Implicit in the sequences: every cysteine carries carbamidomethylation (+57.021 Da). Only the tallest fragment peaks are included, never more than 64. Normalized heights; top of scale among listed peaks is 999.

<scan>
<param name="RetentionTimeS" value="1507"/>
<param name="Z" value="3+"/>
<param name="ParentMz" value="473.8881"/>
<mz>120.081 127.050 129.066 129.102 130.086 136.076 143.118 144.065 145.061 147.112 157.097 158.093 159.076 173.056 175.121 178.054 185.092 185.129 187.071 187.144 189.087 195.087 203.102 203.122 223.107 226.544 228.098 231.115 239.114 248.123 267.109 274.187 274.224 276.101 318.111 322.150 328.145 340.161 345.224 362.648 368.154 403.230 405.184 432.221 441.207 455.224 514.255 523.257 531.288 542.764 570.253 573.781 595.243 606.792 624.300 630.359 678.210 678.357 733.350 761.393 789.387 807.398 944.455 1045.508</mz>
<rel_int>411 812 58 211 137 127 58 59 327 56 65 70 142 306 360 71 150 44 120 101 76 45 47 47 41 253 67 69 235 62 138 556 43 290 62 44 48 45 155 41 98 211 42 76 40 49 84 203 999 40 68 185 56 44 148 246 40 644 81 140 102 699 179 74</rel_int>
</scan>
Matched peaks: 120.081 immonium F, 129.066 int. GA, 145.061 a(2), 158.093 y(1)-NH3, 173.056 b(2), 175.121 y(1), 185.092 int. TT-H2O, 203.102 int. TT, 239.114 int. TH, 267.109 int. HE, 274.187 y(2), 322.150 int. TTH-H2O, 340.161 int. TTH, 362.648 b(7)-H2O 2+, 368.154 int. THE, 403.230 y(3), 441.207 int. TTTH, 523.257 y(9) 2+, 531.288 y(5), 573.781 y(10) 2+, 595.243 b(6)-H2O, 624.300 y(11) 2+, 678.357 y(6), 789.387 y(7)-H2O, 807.398 y(7), 944.455 y(8), 1045.508 y(9)
Proposed peptides:
1) GDTTTHEFGAEVR | firm
Modified residues: none; Theoretical neutral mass: 1418.6426 Da; Error: -0.1 ppm; Matched intensity: 61%; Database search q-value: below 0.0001; Protein: Uncharacterized protein (Ferpe_1924, H9UEN0); Residues: 186-198; Species: Fervidobacterium pennivorans; Observed mass: 1418.642 Da; Peptide ends: one end was not made by the enzyme; Residues the ladder does not order: G1-D2, G9-A10

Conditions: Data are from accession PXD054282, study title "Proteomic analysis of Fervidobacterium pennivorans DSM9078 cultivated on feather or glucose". The sample under study is from Fervidobacterium pennivorans DSM 9078. The sample: strain: DSM 9078; genome: CP003260. Digestion protease: trypsin. Instrument | Orbitrap Exploris 480.